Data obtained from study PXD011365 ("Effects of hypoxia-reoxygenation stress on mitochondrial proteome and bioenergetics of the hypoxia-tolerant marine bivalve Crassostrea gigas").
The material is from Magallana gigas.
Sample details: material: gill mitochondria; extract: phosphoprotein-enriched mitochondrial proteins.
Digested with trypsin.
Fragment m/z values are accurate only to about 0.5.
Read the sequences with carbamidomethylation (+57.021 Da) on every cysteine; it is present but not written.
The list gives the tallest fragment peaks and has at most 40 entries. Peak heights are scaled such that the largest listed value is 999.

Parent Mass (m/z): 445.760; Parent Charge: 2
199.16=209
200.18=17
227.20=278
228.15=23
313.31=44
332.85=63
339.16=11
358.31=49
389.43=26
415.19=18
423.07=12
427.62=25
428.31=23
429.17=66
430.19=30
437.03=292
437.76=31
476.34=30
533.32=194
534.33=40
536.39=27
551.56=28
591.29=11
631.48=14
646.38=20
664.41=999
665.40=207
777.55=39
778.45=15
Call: ILMGSTIR
Conf.: confident, 99%
Theoretical neutral mass: 889.5055 Da
Identified fragments: 664.41 -> y(6), 437.03 -> precursor-H2O++, 227.20 -> b(2), 199.16 -> a(2), 665.40 -> y(6) iso1, 533.32 -> y(5), 332.85 -> y(6)++, 358.31 -> b(3), 534.33 -> y(5) iso1, 777.55 -> y(7), 476.34 -> y(4), 646.38 -> y(6)-H2O, 778.45 -> y(7) iso1